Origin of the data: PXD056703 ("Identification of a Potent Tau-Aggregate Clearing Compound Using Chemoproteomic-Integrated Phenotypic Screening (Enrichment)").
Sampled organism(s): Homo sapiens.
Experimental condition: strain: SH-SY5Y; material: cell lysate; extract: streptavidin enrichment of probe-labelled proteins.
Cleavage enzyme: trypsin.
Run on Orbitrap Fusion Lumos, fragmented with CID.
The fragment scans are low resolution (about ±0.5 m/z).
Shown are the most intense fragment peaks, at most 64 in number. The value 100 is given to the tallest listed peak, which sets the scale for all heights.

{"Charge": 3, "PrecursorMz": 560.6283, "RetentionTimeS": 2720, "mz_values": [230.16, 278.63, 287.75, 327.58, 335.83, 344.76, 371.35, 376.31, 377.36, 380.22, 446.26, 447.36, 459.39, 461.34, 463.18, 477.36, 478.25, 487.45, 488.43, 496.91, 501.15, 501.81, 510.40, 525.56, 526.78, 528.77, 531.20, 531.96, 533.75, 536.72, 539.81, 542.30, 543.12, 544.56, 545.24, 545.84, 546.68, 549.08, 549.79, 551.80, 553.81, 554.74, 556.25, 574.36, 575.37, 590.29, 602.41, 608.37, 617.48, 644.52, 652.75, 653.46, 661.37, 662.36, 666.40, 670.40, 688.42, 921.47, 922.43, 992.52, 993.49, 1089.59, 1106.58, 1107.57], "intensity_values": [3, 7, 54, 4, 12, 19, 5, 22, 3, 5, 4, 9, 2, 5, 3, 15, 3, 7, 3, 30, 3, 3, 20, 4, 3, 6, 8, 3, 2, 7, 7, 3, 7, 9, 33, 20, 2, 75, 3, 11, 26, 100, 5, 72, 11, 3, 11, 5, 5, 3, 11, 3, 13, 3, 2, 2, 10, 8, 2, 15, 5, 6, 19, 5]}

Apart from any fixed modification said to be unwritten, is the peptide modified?
Yes - a TMT 6/10/11-plex tag on K13.

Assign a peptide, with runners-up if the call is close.
- GGNRFEPYANPTK(+229.16)	99%

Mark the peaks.
ion	m/z
y3++	287.75
y4++	344.76
y1	376.31
y1 iso1	377.36
y2-H2O	459.39
b8++	461.34
y2	477.36
y2 iso1	478.25
b9++	496.91
y7++	510.40
b10-H2O++ or b10-NH3++	545.24
b10++	553.81
p-H2O+++	554.74
y3	574.36
y3 iso1	575.37
b11++	602.41
b12++	652.75
b6	661.37
b6 iso1	662.36
y4-H2O	670.40
y4	688.42
b8	921.47
b9	992.52
b9 iso1	993.49
b10	1106.58
b10 iso1	1107.57

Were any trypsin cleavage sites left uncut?
The sequence shows 1: after R4.

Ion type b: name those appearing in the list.
b6, b8, b9, b10, b11 and b12.